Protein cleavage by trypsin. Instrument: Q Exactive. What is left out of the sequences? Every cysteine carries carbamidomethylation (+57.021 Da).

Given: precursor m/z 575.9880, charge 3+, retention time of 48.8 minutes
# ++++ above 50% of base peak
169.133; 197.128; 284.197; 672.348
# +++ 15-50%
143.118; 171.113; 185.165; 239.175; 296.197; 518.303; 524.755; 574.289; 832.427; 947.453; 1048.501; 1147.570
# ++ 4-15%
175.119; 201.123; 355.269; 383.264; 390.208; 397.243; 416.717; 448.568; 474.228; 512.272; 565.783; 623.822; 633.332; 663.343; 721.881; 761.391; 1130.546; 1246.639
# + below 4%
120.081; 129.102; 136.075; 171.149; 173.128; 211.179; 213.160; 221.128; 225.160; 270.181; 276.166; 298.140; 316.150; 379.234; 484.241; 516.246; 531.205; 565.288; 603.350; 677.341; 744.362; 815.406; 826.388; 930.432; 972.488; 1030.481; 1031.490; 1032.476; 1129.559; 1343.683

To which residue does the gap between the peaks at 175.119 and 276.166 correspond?
The residue matching the gap of 101.047 is threonine (T), residue mass 101.048.

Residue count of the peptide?
Residues: 16.

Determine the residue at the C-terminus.
R = arginine.

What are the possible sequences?
- GLLVPVVTDAQDKNTR (confidence 99%)

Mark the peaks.
b3 = 284.197, internal VP = 197.128, internal VP-CO = 169.133, y12^2 = 672.348, y9 = 1048.501, y10^2 = 574.289, b2 = 171.113, a2 = 143.118, y10 = 1147.570, y7 = 832.427, y4 = 518.303, internal VPV = 296.197, y8 = 947.453, y9^2 = 524.755, internal LV-CO = 185.165, y5 = 633.332, y11^2 = 623.822, y6 = 761.391, y7^2 = 416.717, a4 = 355.269, y1 = 175.119, y3 = 390.208, y13^2 = 721.881, y12-H2O^2 = 663.343, internal PVVTD = 512.272, y11 = 1246.639, internal PVVT = 397.243, internal VT = 201.123, b4 = 383.264, y10-NH3 = 1130.546, y8^2 = 474.228, y10-H2O = 1129.559, internal VTD = 316.150, y12 = 1343.683, y2 = 276.166, y10-H2O^2 = 565.288, internal VT-CO = 173.128, y8-NH3 = 930.432, y6-NH3 = 744.362, internal LV = 213.160, internal VTD-H2O = 298.140, y9-NH3^2 = 516.246, y7-NH3 = 815.406, y9-H2O = 1030.481

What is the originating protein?
Dihydrolipoyllysine-residue acyltransferase component of branched-chain alpha-ketoacid dehydrogenase complex (bkdC, O06159), residues 266 to 281.

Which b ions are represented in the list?
b2, b3 and b4.

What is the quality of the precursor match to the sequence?
m/z calculated: 575.9880. Resulting error: 0.0 ppm.

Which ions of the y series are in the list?
y1, y2, y3, y4, y5, y6, y7, y8, y9, y10, y11, y12 and y13.